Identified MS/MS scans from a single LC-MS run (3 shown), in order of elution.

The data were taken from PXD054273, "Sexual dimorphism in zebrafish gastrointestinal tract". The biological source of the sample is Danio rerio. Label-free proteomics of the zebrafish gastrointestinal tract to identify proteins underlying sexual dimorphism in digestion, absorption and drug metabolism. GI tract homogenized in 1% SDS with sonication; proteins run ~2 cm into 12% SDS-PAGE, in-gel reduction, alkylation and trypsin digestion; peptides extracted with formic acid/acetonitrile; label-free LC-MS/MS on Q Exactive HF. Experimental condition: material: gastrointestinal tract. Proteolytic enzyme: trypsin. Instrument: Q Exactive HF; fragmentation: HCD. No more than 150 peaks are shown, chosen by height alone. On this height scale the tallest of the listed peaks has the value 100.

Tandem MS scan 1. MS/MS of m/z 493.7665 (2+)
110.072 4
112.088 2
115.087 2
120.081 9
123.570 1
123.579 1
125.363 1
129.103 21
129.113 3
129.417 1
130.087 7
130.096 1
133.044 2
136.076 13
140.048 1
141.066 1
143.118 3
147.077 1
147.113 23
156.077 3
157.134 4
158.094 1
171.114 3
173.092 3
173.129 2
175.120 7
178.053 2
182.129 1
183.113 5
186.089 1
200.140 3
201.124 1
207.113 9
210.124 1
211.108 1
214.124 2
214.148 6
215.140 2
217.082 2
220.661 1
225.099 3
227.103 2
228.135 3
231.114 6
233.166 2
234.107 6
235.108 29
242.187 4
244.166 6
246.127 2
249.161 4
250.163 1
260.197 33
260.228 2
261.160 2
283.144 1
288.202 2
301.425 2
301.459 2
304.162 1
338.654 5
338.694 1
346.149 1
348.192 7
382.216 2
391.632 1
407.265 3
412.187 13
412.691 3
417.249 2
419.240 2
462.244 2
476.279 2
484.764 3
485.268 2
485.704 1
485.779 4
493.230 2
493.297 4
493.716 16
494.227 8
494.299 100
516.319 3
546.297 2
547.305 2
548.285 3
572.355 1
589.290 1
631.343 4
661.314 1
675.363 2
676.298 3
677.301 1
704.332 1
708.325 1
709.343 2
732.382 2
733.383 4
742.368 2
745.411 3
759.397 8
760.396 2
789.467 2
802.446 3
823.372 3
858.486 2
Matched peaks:
175.12	y1
304.16	y2
417.25	y3
516.32	y4
631.34	y5
759.40	y6
858.49	y7
228.14	b2
158.09	y1-17
742.37	y6-17
210.12	b2-18
211.11	b2-17
200.14	a2
484.76	parent-18(2+)
112.09	Imm-R-17
129.11	Imm-R
485.27	parent-18(2+)+i
760.40	y6+i
Best candidate: QVQDVIER
Estimated confidence: 90%

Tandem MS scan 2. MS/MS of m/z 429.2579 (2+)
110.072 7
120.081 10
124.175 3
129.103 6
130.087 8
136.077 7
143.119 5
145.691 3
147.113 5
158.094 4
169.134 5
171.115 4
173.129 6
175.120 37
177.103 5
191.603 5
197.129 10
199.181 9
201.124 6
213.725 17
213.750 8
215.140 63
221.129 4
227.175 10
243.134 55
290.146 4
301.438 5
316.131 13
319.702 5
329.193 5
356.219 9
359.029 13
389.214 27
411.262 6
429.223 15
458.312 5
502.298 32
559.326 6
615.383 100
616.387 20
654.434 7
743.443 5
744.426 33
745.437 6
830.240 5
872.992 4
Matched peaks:
175.12	y1
290.15	y2
389.21	y3
502.30	y4
615.38	y5
744.43	y6
243.13	b2
356.22	b3
158.09	y1-17
215.14	a2
199.18	internal LL-28
227.18	internal LL
616.39	y5+i
Best candidate: LELLVDR
Estimated confidence: 95%

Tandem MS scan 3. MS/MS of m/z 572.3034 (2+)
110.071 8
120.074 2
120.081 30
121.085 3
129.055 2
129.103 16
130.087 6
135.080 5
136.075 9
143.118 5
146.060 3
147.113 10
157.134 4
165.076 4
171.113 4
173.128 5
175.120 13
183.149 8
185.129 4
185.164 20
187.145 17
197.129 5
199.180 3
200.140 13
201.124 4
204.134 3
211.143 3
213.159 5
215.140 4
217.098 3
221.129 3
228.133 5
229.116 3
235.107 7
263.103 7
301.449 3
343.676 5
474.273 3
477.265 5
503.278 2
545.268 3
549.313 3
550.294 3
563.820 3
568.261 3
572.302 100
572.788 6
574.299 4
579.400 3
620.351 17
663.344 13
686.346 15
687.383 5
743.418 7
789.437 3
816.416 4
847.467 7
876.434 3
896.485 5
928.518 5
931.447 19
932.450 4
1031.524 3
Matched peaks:
175.12	y1
574.30	y5
687.38	y6
816.42	y7
931.45	y8
213.16	b2
185.16	a2
572.30	parent(2+)
932.45	y8+i
Best candidate: LVDELGNLDR
Estimated confidence: 85%